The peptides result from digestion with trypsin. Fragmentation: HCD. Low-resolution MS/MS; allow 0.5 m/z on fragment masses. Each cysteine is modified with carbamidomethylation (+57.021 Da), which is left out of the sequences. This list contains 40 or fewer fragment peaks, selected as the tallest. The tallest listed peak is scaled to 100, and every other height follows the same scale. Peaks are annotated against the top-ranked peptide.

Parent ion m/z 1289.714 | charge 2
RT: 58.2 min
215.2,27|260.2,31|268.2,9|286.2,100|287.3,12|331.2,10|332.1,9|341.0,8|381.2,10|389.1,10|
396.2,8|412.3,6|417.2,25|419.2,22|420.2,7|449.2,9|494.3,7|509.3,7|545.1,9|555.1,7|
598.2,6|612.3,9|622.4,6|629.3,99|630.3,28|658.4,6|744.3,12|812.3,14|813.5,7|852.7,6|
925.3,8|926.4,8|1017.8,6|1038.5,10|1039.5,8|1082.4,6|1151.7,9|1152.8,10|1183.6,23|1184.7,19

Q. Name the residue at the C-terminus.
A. Lysine, i.e. K.

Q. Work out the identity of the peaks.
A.
y3 332.1
y4 419.2
y6 629.3
y7 744.3
y12 1183.6
y20++ 1017.8
b2 215.2
b3 286.2
b4 417.2
b8 812.3
b10 1038.5
b11 1151.7
y6-NH3 612.3
b3-H2O 268.2
a4 389.1
y4 iso1 420.2
y6 iso1 630.3
b8 iso1 813.5
b10 iso1 1039.5
y12 iso1 1184.7

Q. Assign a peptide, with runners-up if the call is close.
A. TLAMKPAVLLLDEPASALDPISNAK (prob. 99%)

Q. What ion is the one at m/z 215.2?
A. m/z: 215.2 | Ion: b2 | Description: the first 2 residues (TL), charge 1+

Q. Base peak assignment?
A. The ion at m/z 286.2 is b3, corresponding to the first 3 residues (TLA), charge 1+.